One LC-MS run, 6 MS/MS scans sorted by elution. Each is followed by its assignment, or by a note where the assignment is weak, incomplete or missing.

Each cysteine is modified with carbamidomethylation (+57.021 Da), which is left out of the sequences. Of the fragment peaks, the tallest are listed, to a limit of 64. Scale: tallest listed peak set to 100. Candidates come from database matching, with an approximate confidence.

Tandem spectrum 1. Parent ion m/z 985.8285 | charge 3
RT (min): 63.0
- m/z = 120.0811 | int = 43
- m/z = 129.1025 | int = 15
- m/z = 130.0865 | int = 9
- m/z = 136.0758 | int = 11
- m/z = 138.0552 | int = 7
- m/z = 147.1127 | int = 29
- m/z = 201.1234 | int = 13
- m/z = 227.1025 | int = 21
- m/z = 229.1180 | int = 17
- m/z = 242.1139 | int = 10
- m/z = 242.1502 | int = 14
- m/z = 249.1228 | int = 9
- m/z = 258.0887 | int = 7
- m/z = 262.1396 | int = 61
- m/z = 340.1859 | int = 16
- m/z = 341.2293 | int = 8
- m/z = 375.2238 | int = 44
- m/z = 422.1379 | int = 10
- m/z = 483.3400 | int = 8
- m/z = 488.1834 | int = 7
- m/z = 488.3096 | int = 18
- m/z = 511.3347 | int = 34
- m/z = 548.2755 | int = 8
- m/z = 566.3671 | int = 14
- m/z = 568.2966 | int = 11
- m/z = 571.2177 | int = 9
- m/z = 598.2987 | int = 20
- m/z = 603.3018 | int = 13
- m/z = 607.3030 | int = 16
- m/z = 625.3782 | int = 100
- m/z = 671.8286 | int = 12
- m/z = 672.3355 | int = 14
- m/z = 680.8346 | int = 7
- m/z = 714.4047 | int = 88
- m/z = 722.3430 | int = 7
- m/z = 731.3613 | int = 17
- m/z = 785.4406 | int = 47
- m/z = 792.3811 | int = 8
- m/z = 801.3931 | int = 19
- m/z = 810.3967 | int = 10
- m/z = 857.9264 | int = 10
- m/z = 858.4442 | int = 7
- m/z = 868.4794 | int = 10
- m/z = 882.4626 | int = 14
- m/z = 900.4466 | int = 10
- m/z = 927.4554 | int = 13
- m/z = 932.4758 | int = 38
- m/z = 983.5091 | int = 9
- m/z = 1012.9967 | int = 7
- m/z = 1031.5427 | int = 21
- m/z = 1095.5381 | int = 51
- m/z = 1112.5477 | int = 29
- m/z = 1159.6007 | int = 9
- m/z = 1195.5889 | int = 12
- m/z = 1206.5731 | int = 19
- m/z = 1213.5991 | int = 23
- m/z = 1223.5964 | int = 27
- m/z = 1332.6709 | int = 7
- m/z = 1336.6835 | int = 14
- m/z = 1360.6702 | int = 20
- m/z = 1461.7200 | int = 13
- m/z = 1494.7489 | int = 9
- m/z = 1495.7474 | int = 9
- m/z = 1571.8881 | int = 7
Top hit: RLAGINPCTETFTGTLQYM[+15.9949]APEIIDK
Estimated probability: 0.99
Molecular formula: C129H207N33O42S2
Intensity explained: 91%
Cleavages seen: 19 of 25
Residues the ladder does not order: R1-A3, G4-I5, P7-C8, G14-T15, P21-E22
Annotation:
  120.0811 imm F
  129.1025 y1-18
  130.0865 y1-17
  136.0758 imm Y
  147.1127 y1
  201.1234 internal-ID-28
  227.1025 internal-PE
  229.1180 internal-ID
  242.1502 internal-LQ
  249.1228 internal-TF
  258.0887 internal-PC
  262.1396 y2
  340.1859 internal-PEI
  341.2293 b3
  375.2238 y3
  483.3400 a5
  488.1834 internal-PCTE
  488.3096 y4
  511.3347 b5
  548.2755 y9^2
  568.2966 internal-PEIID
  598.2987 b11-18^2
  603.3018 y10-18^2
  607.3030 b11^2
  625.3782 b6
  671.8286 b12-18^2
  672.3355 b12-18^2 iso1
  680.8346 b12^2
  714.4047 y6
  731.3613 b13^2
  785.4406 y7
  801.3931 b15-18^2
  810.3967 b15^2
  857.9264 b16-18^2
  868.4794 y8-64
  882.4626 b8
  932.4758 y8
  983.5091 b9
  1031.5427 y9-64
  1095.5381 y9
  1112.5477 b10
  1159.6007 y10-64
  1195.5889 b11-18
  1206.5731 y10-17
  1213.5991 b11
  1223.5964 y10
  1332.6709 a12
  1336.6835 y11
  1360.6702 b12
  1461.7200 b13
  1494.7489 y13
  1495.7474 y13 iso1

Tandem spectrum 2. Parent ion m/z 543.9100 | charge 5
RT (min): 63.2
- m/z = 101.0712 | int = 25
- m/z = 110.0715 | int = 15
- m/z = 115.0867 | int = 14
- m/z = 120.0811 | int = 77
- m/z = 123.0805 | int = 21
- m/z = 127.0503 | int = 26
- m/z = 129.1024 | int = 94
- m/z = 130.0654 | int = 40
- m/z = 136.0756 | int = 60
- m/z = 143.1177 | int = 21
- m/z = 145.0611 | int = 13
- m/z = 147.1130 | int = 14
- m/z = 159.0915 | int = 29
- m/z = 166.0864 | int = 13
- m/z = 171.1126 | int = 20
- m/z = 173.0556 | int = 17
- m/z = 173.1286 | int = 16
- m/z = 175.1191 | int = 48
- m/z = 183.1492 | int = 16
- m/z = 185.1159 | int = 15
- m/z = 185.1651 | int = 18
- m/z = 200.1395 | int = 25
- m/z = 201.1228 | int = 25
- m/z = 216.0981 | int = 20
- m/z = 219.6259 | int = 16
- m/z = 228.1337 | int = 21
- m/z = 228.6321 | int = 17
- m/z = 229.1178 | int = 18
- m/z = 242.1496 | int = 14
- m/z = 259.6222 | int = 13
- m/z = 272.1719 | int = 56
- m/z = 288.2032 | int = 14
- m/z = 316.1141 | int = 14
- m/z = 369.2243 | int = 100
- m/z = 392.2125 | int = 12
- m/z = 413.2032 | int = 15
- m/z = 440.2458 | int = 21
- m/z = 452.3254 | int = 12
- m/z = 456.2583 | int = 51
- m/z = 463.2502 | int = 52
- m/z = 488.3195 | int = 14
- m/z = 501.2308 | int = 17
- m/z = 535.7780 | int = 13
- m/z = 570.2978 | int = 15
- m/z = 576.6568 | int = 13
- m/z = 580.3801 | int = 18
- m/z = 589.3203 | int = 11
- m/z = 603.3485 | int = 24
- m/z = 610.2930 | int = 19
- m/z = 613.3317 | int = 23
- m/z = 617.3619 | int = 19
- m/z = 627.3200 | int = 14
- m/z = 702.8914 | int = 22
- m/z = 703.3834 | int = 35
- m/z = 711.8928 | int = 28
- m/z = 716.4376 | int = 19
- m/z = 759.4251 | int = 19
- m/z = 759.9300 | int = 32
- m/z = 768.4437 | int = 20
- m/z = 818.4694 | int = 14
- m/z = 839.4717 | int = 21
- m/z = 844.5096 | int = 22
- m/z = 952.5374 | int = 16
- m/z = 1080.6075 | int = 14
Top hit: GDTNIKPILQVINIRPITTGNSPPR with an M+1 precursor
Estimated probability: 0.50
Also possible: GDTNIKPILQ[+0.9840]VINIRPITTGNSPPR (confidence 0.30); GDTNIKPILQVIN[+0.9840]IRPITTGNSPPR (confidence 0.05)
Annotation for the first candidate:
  101.0712 imm Q
  145.0611 a2
  173.0556 b2
  175.1191 y1
  185.1159 y3^2
  219.6259 y4-18^2
  228.6321 y4^2
  272.1719 y2
  369.2243 y3
  452.3254 internal-IKPI
  456.2583 y4
  501.2308 b5
  570.2978 y5
  589.3203 y11-18^2
  610.2930 y6-17
  627.3200 y6
  702.8914 y13-18^2
  703.3834 y13-17^2
  711.8928 y13^2
  759.4251 y14-18^2
  759.9300 y14-17^2
  768.4437 y14^2
  839.4717 b8
  952.5374 b9
  1080.6075 b10

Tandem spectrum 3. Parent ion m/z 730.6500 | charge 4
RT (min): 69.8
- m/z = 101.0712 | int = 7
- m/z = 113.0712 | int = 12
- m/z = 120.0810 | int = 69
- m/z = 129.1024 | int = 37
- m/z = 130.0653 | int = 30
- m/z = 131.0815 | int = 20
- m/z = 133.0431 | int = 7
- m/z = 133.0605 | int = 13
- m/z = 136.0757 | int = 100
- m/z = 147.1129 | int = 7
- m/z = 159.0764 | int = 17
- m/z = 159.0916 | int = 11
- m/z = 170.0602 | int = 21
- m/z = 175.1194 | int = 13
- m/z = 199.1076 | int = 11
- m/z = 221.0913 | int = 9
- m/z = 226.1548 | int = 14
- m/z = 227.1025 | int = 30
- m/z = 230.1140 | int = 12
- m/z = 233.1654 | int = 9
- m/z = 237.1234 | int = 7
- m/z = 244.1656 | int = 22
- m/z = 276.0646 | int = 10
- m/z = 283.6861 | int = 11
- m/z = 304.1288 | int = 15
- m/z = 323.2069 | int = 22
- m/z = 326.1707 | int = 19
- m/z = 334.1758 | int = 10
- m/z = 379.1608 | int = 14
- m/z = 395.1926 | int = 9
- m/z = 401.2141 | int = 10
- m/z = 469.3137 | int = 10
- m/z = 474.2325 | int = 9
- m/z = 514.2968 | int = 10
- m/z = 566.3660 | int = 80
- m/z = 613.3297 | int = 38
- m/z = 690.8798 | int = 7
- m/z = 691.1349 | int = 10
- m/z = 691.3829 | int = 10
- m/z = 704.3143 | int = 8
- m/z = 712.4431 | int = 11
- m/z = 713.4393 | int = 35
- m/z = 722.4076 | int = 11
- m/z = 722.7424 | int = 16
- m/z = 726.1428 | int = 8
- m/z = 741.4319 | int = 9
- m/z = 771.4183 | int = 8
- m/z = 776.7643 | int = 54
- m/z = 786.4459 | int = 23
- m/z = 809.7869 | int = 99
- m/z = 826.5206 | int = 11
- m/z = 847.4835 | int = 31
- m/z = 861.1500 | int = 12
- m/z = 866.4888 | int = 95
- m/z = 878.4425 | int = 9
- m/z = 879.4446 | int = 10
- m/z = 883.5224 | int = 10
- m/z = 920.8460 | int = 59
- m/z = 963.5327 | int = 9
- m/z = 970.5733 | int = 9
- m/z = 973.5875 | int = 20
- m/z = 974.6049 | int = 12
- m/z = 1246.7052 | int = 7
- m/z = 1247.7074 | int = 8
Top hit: GTYGIVYAGRDLSN[+0.9840]QVRIAIKEIPER
Estimated probability: 0.25
Also possible: GTYGIVYAGRDLSNQVRIAIKEIPER with an M+1 precursor (confidence 0.20); GTYGIVYAGRDLSNQ[+0.9840]VRIAIKEIPER (confidence 0.15)
Annotation for the first candidate:
  101.0712 imm Q
  131.0815 a2
  136.0757 imm Y
  159.0764 b2
  175.1194 y1
  304.1288 b3-18
  379.1608 b4
  401.2141 y3
  474.2325 b5-18
  514.2968 y4
  691.1349 y24^4
  691.3829 y24^4 iso1
  722.7424 y19^3
  726.1428 p-18^4

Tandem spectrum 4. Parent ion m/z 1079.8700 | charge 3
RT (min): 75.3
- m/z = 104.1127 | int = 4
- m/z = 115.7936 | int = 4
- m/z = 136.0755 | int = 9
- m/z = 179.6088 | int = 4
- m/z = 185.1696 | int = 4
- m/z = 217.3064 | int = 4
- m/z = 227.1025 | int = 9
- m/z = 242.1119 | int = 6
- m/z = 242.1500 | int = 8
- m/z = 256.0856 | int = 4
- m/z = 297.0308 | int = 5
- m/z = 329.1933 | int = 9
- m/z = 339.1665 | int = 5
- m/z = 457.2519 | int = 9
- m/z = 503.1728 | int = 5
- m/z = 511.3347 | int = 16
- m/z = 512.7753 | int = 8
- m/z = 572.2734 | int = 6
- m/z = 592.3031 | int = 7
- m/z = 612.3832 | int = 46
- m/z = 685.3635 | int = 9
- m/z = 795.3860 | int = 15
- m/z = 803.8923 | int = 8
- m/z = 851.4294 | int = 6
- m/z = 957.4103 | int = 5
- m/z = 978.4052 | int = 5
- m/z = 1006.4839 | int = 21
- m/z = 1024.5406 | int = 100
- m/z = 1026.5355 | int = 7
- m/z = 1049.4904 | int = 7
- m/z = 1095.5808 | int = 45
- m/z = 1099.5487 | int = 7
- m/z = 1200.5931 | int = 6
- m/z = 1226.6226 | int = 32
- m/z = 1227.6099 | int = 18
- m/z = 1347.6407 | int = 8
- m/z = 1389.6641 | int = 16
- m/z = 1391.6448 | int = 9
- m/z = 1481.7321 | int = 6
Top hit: RLAGITPCTETFTGTLQ[+0.9840]YMAPEIIDQGPR
Estimated probability: 0.80
Also possible: RLAGITPCTETFTGTLQYMAPEIIDQGPR with an M+1 precursor (confidence 0.10)
Annotation for the first candidate:
  136.0755 imm Y
  227.1025 internal-PE
  242.1500 internal-LAG
  329.1933 y3
  457.2519 y4
  511.3347 b5
  512.7753 y9^2
  572.2734 y5
  612.3832 b6
  685.3635 y6
  795.3860 b15-17^2
  803.8923 b15^2
  851.4294 b16-18^2
  1006.4839 b18^2
  1024.5406 y9
  1095.5808 y10
  1099.5487 b10
  1200.5931 b11
  1226.6226 y11
  1389.6641 y12

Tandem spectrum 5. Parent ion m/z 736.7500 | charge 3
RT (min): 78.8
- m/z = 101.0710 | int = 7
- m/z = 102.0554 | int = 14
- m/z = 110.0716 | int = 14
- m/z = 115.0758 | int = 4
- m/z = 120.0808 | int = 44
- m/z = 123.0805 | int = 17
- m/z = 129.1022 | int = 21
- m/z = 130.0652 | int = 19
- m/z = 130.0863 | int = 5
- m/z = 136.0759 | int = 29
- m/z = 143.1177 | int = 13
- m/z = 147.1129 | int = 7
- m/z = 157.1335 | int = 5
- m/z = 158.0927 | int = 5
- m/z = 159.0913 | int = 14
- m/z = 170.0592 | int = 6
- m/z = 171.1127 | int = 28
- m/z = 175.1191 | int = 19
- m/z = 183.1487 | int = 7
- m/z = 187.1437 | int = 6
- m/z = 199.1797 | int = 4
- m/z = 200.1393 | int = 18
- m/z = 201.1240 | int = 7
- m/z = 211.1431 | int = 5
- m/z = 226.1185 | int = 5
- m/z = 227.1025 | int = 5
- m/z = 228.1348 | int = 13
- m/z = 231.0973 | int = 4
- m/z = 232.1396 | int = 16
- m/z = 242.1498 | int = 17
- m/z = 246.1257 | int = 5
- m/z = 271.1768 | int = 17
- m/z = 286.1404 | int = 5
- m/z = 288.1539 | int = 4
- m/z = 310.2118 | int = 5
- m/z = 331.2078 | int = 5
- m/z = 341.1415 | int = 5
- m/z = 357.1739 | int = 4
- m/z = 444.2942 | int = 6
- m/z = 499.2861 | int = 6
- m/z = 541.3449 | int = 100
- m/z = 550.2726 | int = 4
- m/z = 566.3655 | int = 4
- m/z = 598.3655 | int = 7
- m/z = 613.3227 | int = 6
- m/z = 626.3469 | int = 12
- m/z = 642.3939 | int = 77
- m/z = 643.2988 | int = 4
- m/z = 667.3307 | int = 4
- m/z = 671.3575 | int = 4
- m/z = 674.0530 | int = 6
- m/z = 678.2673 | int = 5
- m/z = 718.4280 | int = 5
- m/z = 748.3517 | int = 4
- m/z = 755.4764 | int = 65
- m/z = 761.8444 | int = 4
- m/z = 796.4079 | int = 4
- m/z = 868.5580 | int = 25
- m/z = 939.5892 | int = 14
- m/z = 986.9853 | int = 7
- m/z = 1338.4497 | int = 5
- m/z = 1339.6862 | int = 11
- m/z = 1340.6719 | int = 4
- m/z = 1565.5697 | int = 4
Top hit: GLADGLVQAGVGTEALLTPLVGR with an M+1 precursor
Estimated probability: 0.60
Also possible: GLADGLVQ[+0.9840]AGVGTEALLTPLVGR (confidence 0.30)
Annotation for the first candidate:
  101.0710 imm Q
  102.0554 imm E
  143.1177 a2
  158.0927 y1-17
  171.1127 b2
  175.1191 y1
  183.1487 internal-PL-28
  200.1393 internal-VQ-28
  211.1431 internal-PL
  228.1348 internal-VQ
  231.0973 internal-TE
  232.1396 y2
  242.1498 b3
  271.1768 y5^2
  286.1404 internal-DGL
  310.2118 internal-PLV
  331.2078 y3
  357.1739 b4
  444.2942 y4
  541.3449 y5
  626.3469 b7
  642.3939 y6
  755.4764 y7
  868.5580 y8
  939.5892 y9
  1339.6862 b15

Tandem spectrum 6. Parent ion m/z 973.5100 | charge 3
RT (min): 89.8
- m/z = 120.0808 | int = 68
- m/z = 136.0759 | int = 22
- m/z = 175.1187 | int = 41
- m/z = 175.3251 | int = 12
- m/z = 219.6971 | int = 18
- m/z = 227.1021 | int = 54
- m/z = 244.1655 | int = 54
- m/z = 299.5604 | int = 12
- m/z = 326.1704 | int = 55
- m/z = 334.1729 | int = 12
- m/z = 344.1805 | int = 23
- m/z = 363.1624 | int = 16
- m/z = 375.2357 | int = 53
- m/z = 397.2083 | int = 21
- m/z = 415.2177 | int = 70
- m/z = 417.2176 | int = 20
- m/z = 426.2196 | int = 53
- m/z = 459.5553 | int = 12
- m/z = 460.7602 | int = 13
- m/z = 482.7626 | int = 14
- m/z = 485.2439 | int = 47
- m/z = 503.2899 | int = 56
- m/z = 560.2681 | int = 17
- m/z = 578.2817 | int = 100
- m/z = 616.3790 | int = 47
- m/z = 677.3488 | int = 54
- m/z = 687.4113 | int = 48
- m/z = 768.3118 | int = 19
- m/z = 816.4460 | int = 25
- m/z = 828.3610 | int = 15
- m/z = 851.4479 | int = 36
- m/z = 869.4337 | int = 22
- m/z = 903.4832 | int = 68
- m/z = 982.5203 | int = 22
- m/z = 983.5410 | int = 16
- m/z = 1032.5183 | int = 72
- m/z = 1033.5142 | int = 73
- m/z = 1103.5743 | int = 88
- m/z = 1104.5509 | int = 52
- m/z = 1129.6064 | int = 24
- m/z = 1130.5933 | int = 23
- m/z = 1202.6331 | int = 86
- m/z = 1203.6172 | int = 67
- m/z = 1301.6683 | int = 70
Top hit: [+42.0106]-TTVAYVINEASQGQLVVAESEALQSLR
Estimated probability: 0.99
Molecular formula: C126H208N34O45
Intensity explained: 64%
Cleavages seen: 16 of 26
Residues the ladder does not order: T1-V3, I7-E9, S11-V16, S25-L26
Annotation:
  136.0759 imm Y
  175.1187 y1
  227.1021 b2-18
  326.1704 b3-18
  334.1729 internal-VAY
  344.1805 b3
  375.2357 y3
  397.2083 b4-18
  415.2177 b4
  503.2899 y4
  560.2681 b5-18
  578.2817 b5
  616.3790 y5
  677.3488 b6
  687.4113 y6
  816.4460 y7
  903.4832 y8
  1032.5183 y9
  1033.5142 b9
  1103.5743 y10
  1104.5509 b10
  1202.6331 y11

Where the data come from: Taxonomy: Homo sapiens. Sample details: tag: FLAG. The proteins were cleaved with trypsin. MS/MS fragmentation: HCD.